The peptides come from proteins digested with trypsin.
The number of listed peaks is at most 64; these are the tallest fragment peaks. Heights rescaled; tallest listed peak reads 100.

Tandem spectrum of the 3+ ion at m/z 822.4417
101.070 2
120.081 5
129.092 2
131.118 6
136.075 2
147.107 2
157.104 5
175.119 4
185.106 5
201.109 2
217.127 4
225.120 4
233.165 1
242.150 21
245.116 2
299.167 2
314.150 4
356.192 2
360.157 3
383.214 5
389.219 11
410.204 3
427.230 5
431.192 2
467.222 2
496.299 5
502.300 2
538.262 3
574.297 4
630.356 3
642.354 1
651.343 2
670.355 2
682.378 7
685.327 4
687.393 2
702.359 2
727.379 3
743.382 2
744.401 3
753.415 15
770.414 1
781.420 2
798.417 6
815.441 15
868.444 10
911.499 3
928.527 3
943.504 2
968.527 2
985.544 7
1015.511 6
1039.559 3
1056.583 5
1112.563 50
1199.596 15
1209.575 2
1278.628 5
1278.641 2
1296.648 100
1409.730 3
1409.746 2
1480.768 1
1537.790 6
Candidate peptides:
  LQFLQNAIGAIPSPFDAWLAHR: 99%
Modified residues: none; Theoretical neutral mass: 2464.3015 Da; Matched intensity: 82%; Precursor neutral mass: 2464.303 Da; Residues the ladder does not order: L1-Q2, A20-H21
Assignments:
101.070 2 Imm-Q
120.081 5 Imm-F
129.092 2 unassigned
131.118 6 unassigned
136.075 2 unassigned
147.107 2 unassigned
157.104 5 unassigned
175.119 4 y1
185.106 5 unassigned
201.109 2 unassigned
217.127 4 unassigned
225.120 4 b2-NH3
233.165 1 unassigned
242.150 21 b2
245.116 2 unassigned
299.167 2 unassigned
314.150 4 unassigned
356.192 2 internal-LQN
360.157 3 internal-PFD
383.214 5 y3
389.219 11 b3
410.204 3 unassigned
427.230 5 internal-LQNA
431.192 2 internal-PFDA
467.222 2 unassigned
496.299 5 y4
502.300 2 b4
538.262 3 unassigned
574.297 4 unassigned
630.356 3 b5
642.354 1 unassigned
651.343 2 unassigned
670.355 2 unassigned
682.378 7 y5
685.327 4 unassigned
687.393 2 unassigned
702.359 2 unassigned
727.379 3 b6-NH3
743.382 2 unassigned
744.401 3 b6
753.415 15 y6
770.414 1 unassigned
781.420 2 unassigned
798.417 6 b7-NH3
815.441 15 b7
868.444 10 y7
911.499 3 b8-NH3
928.527 3 b8
943.504 2 unassigned
968.527 2 b9-NH3
985.544 7 b9
1015.511 6 y8
1039.559 3 b10-NH3
1056.583 5 b10
1112.563 50 y9
1199.596 15 y10
1209.575 2 unassigned
1278.628 5 unassigned
1278.641 2 y11-H2O
1296.648 100 y11
1409.730 3 y12
1409.746 2 unassigned
1480.768 1 y13
1537.790 6 y14